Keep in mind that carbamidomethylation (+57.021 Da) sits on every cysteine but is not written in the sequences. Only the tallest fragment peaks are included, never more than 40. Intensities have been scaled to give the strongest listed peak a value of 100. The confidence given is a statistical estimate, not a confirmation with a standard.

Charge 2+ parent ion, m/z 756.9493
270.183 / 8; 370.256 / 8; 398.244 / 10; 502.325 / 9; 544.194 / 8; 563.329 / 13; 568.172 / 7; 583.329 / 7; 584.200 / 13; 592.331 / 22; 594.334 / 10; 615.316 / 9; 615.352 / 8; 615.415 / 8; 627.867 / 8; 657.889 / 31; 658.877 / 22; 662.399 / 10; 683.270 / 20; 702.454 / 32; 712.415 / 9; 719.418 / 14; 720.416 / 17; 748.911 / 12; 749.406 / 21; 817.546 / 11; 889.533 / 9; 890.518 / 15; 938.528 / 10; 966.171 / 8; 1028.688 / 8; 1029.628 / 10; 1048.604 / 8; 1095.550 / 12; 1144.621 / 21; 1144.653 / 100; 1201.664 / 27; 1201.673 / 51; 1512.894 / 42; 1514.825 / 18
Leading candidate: VVLGPGTGLGVAGLFR (0.90)
Molecular formula: C70H117N19O18
Share of listed intensity explained: 44%
Cleavages seen: 7 of 15
From protein: Glucokinase (glk, P0CB37)
Location: 142-157
Organism: Brucella abortus
Observed mass: 1511.884 Da
Residues the ladder does not order: P5-T7, G8-L9, A12-R16
Annotation: 270.183 is int VLG; 563.329 is y_5; 592.331 is y_13-H2O^2; 657.889 is y_14^2; 662.399 is y_6; 719.418 is y_7; 889.533 is y_9; 1144.653 is y_12; 1201.673 is y_13; 1512.894 is prec

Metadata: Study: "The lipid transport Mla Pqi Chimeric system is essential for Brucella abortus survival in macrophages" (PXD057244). Sample: Brucella abortus. Experimental condition: material: cell lysate; extract: Strep-tag affinity pull-down of MpcA (MagStrep XT beads). Digested with trypsin. Spectra were acquired on timsTOF Pro.